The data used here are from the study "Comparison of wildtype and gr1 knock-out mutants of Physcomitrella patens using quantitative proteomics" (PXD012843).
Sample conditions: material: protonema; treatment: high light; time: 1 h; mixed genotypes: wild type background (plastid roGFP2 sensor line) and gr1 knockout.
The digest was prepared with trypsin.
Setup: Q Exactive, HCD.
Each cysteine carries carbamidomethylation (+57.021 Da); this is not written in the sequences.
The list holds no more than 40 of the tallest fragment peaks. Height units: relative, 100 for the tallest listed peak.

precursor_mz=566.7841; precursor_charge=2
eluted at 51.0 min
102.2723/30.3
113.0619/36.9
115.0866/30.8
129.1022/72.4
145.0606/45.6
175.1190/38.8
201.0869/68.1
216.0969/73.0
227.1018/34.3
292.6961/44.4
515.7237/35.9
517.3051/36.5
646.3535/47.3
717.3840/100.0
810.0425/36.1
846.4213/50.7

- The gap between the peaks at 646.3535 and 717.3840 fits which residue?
  The step is 71.0305; alanine (A) has residue mass 71.0371 and matches it.

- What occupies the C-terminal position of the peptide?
  Arginine (R)

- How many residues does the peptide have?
  Residue count: 12.

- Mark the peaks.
  y1 +R = 175.12; y5 = 517.31; y6 +E = 646.35; y7 +A = 717.38; y8 +E = 846.42; b2 +SG = 145.06; b3 +A = 216.10; internal AE = 201.09

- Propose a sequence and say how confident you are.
  SGAAEAEGTIAR
Match probability: 99%

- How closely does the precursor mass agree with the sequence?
  Error in ppm: +1.4 (calculated m/z 566.7833).

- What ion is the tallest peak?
  At m/z 717.3840: y7, corresponding to the last 7 residues (AEGTIAR), charge 1+.

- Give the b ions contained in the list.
  b2 and b3.

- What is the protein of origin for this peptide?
  Uncharacterized protein (LOC112276974, A0A7I4DIC5), residues 707 to 718.